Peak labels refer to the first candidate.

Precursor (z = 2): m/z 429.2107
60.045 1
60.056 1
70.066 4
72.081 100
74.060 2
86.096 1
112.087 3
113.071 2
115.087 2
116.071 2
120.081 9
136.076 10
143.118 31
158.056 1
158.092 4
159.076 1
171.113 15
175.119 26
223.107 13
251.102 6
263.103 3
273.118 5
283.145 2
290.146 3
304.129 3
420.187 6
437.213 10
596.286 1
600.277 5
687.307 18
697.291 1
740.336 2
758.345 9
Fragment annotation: 175.119 [y1 +R], 290.146 [y2 +D], 437.213 [y3 +F], 600.277 [y4 +Y], 687.307 [y5 +S], 171.113 [b2 +IG], 158.092 [y1-NH3], 273.118 [y2-NH3], 420.187 [y3-NH3], 143.118 [a2], 223.107 [int(SY-CO)], 251.102 [int(SY)], 263.103 [int(FD)], 60.045 [immonium S], 86.096 [immonium L/I], 112.087 [immonium R-NH3], 120.081 [immonium F], 136.076 [immonium Y]
Proposed sequence: IGSYFDR, confident
Modifications: none
Formula: C39H56N10O12
Cleavages seen: 5 of 6
From protein: Phycocyanin, beta subunit (Osc7112_2009, K9VE97)
Protein positions: 160-166
Neutral mass: 856.407 Da
Termini: one end was not made by the enzyme

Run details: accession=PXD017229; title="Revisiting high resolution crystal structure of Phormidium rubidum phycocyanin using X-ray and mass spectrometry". Derived from Phormidium rubidum A09DM. Sample details: strain: A09DM; material: purified phycocyanin; extract: Trypsin/Lys-C digest. Protein digestion was performed with trypsin. Data acquired on Q Exactive.